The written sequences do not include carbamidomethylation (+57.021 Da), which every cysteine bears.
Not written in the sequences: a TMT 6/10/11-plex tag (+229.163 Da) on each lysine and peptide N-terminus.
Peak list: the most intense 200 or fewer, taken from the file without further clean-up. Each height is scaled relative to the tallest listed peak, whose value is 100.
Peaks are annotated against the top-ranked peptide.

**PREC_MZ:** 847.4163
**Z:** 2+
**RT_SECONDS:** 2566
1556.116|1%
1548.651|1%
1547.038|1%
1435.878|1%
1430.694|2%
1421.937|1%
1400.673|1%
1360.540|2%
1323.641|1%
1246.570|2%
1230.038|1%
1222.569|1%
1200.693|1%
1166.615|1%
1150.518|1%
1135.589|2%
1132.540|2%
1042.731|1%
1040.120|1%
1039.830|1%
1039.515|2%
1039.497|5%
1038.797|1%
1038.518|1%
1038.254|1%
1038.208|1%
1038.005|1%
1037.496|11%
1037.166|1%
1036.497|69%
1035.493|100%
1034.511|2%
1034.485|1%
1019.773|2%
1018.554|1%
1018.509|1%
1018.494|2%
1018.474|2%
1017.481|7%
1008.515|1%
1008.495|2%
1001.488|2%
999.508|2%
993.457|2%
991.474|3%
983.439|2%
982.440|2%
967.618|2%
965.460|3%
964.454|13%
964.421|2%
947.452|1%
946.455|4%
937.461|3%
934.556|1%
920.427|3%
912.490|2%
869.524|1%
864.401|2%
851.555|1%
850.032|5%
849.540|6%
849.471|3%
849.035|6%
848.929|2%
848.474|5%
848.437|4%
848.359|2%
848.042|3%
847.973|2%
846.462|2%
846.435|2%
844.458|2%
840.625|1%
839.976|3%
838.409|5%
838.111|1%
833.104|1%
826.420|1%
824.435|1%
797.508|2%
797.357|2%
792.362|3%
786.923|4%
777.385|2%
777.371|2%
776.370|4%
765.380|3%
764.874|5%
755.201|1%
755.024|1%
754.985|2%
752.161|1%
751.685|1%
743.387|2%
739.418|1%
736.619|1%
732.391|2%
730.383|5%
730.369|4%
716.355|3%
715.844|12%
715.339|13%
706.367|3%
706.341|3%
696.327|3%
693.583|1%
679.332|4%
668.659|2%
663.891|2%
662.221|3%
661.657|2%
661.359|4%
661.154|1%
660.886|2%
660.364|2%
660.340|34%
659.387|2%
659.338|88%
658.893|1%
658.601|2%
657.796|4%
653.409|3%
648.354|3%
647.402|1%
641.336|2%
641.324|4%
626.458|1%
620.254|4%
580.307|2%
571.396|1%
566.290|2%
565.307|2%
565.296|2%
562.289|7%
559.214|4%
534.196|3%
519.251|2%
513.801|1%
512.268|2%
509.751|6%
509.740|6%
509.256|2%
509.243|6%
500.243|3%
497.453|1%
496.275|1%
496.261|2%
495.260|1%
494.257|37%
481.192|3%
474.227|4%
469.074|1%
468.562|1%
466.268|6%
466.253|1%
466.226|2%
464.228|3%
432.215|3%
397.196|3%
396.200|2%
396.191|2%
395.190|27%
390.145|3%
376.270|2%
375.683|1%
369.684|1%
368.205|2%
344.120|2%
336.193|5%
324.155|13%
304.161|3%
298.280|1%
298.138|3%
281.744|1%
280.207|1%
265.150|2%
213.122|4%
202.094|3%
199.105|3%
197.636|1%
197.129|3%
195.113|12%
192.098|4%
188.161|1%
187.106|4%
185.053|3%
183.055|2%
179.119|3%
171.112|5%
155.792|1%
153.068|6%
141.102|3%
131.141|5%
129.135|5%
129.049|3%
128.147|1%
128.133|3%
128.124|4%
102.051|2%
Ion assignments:
265.15,y2 +VF
336.19,y3 +A
562.29,y5 +PE
659.34,y6 +P
730.38,y7 +A
661.36,b4
776.37,b5 +D
964.45,b7 +ST
1035.49,b8 +A
1132.54,b9 +P
641.32,y6-H2O
946.46,b7-H2O
1017.48,b8-H2O
838.41,precursor-H2O 2+
171.11,int(AV)
195.11,int(PP)
298.14,int(PEA)
324.16,int(PPE)
395.19,int(APPE)
494.26,int(PPEAV)
128.12,reporter ion
128.13,reporter ion
129.14,reporter ion
131.14,reporter ion
396.19,int(APPE) 13C
495.26,int(PPEAV) 13C
660.34,y6 13C
777.37,b5 13C
947.45,b7-H2O 13C
965.46,b7 13C
1036.50,b8 13C
1037.50,b8 13C2
Sequence: ASCIDSTAPPEAVF (0.99)
PTMs: only the fixed ones | Chemical formula: C71[13C]4H117N16[15N]O25S | Calculated mass: 1692.8232 Da | Mass error: -3.0 ppm | Share of listed intensity explained: 57% | Bond coverage: 7 of 13 | Order taken from the database: A1-I4, S6-T7, P10-E11, V13-F14

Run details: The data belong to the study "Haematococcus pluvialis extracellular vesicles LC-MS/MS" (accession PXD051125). Conditions of this sample: organism: Haematococcus pluvialis; material: extracellular vesicles from culture medium; treatment: high light (350 µmol/m2/s) and sodium acetate (45 mM) stress; extract: exosome protein extraction kit, tryptic peptides; method: TMT labelling, HPLC fractionation, LC-MS/MS. The sample was digested using trypsin.